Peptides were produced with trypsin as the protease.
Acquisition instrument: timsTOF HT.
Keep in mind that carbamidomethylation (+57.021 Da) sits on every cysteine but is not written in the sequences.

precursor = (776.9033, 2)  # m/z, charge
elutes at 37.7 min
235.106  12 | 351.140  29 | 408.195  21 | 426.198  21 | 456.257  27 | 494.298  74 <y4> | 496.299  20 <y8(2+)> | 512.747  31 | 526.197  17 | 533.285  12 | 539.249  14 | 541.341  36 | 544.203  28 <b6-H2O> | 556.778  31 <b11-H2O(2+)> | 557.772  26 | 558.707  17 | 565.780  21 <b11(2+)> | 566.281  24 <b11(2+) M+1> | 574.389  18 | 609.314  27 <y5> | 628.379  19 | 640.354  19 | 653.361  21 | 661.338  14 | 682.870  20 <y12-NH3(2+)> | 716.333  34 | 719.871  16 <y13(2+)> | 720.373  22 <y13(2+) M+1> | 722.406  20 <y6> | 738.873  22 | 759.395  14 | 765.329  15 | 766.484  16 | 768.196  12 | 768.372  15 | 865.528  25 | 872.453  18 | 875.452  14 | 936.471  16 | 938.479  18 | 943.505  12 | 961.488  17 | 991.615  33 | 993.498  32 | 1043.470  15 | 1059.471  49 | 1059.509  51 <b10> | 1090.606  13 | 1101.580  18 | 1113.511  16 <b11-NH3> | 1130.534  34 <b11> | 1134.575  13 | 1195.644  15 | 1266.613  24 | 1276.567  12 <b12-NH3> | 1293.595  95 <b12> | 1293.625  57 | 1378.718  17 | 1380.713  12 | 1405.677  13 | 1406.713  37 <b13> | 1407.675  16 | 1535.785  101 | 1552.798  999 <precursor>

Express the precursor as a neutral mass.
1551.792 Da. Working: subtract the proton mass 1.00728 from the m/z, then multiply by 2.

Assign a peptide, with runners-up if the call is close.
NGTSSDLRIDAYLK, probability 99%

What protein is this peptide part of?
DUF839 domain-containing protein (D1632_10020, A0A3M7LEI0), residues 168 to 181.

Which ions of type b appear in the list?
b10, b11, b12 and b13.